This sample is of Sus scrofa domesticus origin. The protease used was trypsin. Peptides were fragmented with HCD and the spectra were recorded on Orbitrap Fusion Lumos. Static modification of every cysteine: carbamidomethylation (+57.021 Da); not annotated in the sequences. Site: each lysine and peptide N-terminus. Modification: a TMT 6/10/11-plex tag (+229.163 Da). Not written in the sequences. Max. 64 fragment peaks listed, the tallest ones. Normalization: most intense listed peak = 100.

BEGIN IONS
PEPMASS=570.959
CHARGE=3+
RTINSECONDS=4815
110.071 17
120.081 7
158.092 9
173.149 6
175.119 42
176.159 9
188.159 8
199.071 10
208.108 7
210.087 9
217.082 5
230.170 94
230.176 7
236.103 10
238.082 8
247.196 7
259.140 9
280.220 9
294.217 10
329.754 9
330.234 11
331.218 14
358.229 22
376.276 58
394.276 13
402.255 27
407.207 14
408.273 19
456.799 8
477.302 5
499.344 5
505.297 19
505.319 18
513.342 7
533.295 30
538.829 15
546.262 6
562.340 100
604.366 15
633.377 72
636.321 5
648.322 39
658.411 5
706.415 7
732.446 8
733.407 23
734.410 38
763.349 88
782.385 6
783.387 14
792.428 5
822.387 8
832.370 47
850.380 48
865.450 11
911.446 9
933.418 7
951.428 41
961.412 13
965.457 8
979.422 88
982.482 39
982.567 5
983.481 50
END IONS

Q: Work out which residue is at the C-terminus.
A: K, lysine.

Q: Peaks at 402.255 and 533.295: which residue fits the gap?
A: Gap: 131.040 | Match: methionine (M) | Residue mass: 131.040

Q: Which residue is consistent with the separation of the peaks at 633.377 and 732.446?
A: gap=99.069; residue=valine (V); residue mass=99.068

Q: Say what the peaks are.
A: internal-SE-H2O 199.071, internal-SE 217.082, cleaved tag 230.170, b1 331.218, y1 376.276, b2 402.255, a3 505.297, y2 505.319, b3 533.295, y3 562.340, y4 633.377, b4 648.322, y5 732.446, b5 763.349, a6 822.387, b6-H2O 832.370, b6 850.380, a7 951.428, b7-H2O 961.412, b7 979.422

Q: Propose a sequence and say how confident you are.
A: TAMDDSEVAGEK (high, 99%)

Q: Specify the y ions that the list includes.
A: y1, y2, y3, y4 and y5.

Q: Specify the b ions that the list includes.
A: b1, b2, b3, b4, b5, b6 and b7.

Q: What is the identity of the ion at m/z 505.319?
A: The ion y2 gives the peak at m/z 505.319; it corresponds to the last 2 residues (EK), charge 1+.